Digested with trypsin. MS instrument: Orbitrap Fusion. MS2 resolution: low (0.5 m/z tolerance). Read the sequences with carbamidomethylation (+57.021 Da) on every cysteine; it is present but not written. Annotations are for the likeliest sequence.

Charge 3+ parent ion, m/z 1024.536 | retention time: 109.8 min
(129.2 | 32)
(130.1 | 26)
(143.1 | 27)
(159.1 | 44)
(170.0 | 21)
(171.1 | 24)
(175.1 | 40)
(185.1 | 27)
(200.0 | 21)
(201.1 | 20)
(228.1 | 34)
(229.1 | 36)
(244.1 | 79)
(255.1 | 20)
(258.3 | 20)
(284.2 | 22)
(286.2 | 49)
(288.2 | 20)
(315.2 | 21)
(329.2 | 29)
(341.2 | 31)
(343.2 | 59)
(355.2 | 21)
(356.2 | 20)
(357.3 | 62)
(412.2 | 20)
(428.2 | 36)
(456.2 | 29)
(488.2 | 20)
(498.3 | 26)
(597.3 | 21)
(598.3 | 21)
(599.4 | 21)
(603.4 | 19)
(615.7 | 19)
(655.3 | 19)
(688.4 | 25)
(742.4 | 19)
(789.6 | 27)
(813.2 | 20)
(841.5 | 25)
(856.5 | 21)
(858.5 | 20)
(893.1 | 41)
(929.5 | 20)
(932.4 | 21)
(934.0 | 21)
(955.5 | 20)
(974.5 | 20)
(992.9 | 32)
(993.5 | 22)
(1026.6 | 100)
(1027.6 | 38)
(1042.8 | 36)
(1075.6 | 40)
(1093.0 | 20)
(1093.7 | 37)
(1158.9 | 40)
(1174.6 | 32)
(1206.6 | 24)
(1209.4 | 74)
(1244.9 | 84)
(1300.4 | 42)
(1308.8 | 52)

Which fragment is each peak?
- 175.1: y1
- 288.2: y2
- 488.2: y4
- 688.4: y6
- 858.5: y8
- 929.5: y9
- 1026.6: y10
- 893.1: y17++
- 992.9: y19++
- 1042.8: y20++
- 1093.0: y21++
- 1158.9: y22++
- 1209.4: y23++
- 1244.9: y24++
- 1308.8: y25++
- 229.1: b2
- 286.2: b3
- 357.3: b4
- 456.2: b5
- 655.3: b7
- 599.4: y5-H2O
- 841.5: y8-NH3
- 329.2: a4
- 1027.6: y10 M+1

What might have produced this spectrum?
- LDGAVQATMTVTVEIDGSEKPAAVAESIIR	99%

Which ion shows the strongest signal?
Assignment for m/z 1026.6: y10, i.e. the last 10 residues (PAAVAESIIR), charge 1+.

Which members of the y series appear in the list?
y1, y2, y4, y6, y8, y9, y10, y17, y19, y20, y21, y22, y23, y24 and y25.

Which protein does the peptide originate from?
MaoC-like dehydratase (MSMEI_2149, I7G7I0), residues 118 to 147.

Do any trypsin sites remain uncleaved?
No.